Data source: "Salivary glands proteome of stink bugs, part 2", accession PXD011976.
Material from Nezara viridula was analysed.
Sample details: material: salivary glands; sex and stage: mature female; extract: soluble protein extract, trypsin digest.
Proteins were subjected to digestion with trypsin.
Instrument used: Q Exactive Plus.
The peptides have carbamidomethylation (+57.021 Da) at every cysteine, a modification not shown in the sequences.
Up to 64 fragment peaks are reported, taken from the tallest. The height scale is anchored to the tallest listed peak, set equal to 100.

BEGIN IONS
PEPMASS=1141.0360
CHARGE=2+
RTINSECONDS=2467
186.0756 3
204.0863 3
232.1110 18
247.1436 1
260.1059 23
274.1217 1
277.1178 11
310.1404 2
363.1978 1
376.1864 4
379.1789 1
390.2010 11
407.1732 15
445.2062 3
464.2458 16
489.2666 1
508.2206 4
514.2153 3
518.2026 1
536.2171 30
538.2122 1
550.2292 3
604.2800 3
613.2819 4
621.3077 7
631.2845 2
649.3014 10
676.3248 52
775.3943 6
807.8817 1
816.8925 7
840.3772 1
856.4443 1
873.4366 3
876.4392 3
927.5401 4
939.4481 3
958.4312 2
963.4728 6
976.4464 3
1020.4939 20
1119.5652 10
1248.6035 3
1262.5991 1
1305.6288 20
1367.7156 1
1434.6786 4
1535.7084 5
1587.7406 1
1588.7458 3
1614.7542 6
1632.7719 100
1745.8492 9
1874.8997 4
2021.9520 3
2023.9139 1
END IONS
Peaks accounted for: 363.1978: y3+ | 464.2458: y4+ | 676.3248: y6+ | 775.3943: y7+ | 876.4392: y8+ | 963.4728: y9+ | 1020.4939: y10+ | 1119.5652: y11+ | 1248.6035: y12+ | 1305.6288: y13+ | 1434.6786: y14+ | 1535.7084: y15+ | 1632.7719: y16+ | 816.8925: y16++ | 1745.8492: y17+ | 873.4366: y17++ | 1874.8997: y18+ | 2021.9520: y19+ | 260.1059: b2+ | 407.1732: b3+ | 536.2171: b4+ | 649.3014: b5+ | 976.4464: b8+ | 1614.7542: y16-H2O+ | 807.8817: y16-H2O++ | 518.2026: b4-H2O+ | 631.2845: b5-H2O+ | 958.4312: b8-H2O+ | 1587.7406: b15-H2O+ | 232.1110: a2+ | 379.1789: a3+ | 508.2206: a4+ | 621.3077: a5+ | 247.1436: internal-VF | 277.1178: internal-FE | 376.1864: internal-VFE | 390.2010: internal-FEL | 489.2666: internal-VFEL | 514.2153: internal-PTEGE | 613.2819: internal-PTEGEV
Leading candidate: CVFELPTEGEVGSTVPDTSTR
ID confidence: 0.99
Competing matches: none found
PTMs: only the fixed ones; Error: -0.2 ppm; Matched intensity: 92%; Bond coverage: 16 of 20; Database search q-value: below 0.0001; Protein: MSP domain-containing protein (NEZAVI_LOCUS1625, A0A9P0GWH2); Position in protein: 121-141; Taxon: Nezara viridula; Neutral mass: 2280.057 Da